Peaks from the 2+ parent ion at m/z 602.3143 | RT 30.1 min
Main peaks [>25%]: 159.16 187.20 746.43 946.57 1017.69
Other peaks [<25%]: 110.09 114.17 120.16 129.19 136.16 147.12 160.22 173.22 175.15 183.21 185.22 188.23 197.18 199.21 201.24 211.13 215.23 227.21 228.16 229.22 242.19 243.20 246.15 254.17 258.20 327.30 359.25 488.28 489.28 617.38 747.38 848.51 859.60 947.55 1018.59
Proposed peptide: SVASLEEELAR, probability 0.99
PTMs: none; Elemental formula: C50H86N14O20; Theoretical neutral mass: 1202.6143 Da; Explained intensity: 69%; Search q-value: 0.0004; Protein's organism: Apis mellifera; Measured neutral mass: 1202.614 Da
Matched peaks: a2 159.16; y1 175.15; b2 187.20; y2-NH3 229.22; y2 246.15; b3 258.20; b4-H2O 327.30; y3 359.25; y4 488.28; y5 617.38; y6 746.43; y6 iso1 747.38; y7 859.60; y8 946.57; y8 iso1 947.55; y9 1017.69; y9 iso1 1018.59

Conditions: Biological source: Apis mellifera. Conditions of this sample: material: hemocytes; extract: cell-surface tryptic shaving peptides. Digestion of the proteins employed trypsin. Instrument = Orbitrap Exploris 240; fragmentation = HCD. Fragment tolerance: 0.5 m/z.